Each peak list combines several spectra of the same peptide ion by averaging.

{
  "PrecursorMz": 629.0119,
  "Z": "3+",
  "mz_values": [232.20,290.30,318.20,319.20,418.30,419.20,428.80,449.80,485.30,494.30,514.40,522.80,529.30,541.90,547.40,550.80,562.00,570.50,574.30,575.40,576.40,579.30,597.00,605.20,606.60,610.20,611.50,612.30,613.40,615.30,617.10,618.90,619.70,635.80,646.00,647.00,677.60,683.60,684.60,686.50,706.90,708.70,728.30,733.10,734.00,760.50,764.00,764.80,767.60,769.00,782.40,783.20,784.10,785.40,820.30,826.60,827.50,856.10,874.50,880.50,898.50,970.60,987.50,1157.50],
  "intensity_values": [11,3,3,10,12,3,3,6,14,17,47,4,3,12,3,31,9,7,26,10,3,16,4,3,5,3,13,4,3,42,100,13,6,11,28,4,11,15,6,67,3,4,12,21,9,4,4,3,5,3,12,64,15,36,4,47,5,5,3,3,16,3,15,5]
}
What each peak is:
514.40  y4
615.30  y5 +T
728.30  y6 +L
785.40  y7 +G
898.50  y8 +L
449.80  y8^2
874.50  b8
987.50  b9 +L
494.30  b9^2
550.80  b10^2 +L
1157.50  b11 +G
579.30  b11^2
635.80  b12^2 +L
686.50  b13^2 +T
856.10  b16^2 +PLE
880.50  y8-H2O
706.90  y13-H2O^2
428.80  b8-H2O^2
485.30  b9-H2O^2
541.90  b10-H2O^2
677.60  b13-H2O^2
782.40  b15-H2O^2
What it could be:
#1 QVLNNGM[Oxidation]TLLGLTPLER (high, 90%)
Molecular formula: C81H141N23O26S | Monoisotopic mass: 1884.0139 Da | Share of listed intensity explained: 43% | Bond coverage: 7 of 16 | Order not fixed by the main ion series: Q1-T8, P14-E16

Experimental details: This one is from Schizosaccharomyces pombe. Fragmentation | CID. Fragment masses are of low resolution, good to about 0.5 m/z.